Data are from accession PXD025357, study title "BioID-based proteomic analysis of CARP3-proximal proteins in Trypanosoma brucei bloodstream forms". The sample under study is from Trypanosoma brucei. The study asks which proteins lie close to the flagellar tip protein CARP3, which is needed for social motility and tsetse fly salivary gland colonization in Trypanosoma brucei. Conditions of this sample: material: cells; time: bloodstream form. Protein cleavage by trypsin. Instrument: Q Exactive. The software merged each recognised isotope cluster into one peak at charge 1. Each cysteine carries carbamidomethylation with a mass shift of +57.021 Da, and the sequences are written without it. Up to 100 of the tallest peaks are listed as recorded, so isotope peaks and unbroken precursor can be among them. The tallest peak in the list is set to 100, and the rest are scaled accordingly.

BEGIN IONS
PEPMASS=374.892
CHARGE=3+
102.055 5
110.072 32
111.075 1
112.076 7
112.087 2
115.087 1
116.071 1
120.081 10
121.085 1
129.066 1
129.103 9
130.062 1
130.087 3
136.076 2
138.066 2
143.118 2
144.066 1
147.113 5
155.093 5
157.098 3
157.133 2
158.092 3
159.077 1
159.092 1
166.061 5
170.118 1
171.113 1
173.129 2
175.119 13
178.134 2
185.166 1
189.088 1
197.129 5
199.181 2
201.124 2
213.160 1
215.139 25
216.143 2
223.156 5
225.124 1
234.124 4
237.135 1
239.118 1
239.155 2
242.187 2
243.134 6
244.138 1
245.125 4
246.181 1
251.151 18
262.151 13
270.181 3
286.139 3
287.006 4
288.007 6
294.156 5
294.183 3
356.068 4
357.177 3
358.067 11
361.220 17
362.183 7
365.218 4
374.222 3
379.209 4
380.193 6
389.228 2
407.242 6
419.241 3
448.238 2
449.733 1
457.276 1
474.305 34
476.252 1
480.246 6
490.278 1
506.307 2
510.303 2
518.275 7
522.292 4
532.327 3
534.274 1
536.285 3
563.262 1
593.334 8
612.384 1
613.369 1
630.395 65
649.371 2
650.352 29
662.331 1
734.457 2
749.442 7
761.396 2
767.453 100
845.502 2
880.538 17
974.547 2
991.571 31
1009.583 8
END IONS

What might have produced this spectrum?
1. LELHK[Formyl]LVSR - 90%

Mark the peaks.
[(767.453, "y6"), (630.395, "y5"), (474.305, "y4"), (110.072, "H immonium"), (991.571, "y8-H2O"), (215.139, "a2"), (251.151, "internal-LH"), (361.220, "y3"), (880.538, "y7"), (175.119, "y1"), (262.151, "y2"), (1009.583, "y8"), (362.183, "internal-ELH-H2O"), (749.442, "y6-H2O"), (380.193, "internal-ELH"), (243.134, "b2"), (407.242, "internal-LHK[Formyl]"), (294.156, "internal-HK[Formyl]"), (102.055, "E immonium"), (223.156, "internal-LH-CO"), (245.125, "y2-NH3"), (294.183, "y7+++"), (158.092, "y1-NH3"), (536.285, "internal-ELHK[Formyl]"), (270.181, "internal-K[Formyl]L"), (216.143, "a2 M+1"), (112.087, "R-NH3 immonium"), (649.371, "b5"), (242.187, "internal-K[Formyl]L-CO"), (506.307, "internal-HK[Formyl]LV"), (185.166, "internal-LV-CO"), (244.138, "b2 M+1"), (613.369, "y5-NH3"), (457.276, "y4-NH3"), (225.124, "b2-H2O"), (612.384, "y5-H2O"), (213.160, "internal-LV"), (111.075, "H immonium M+1")]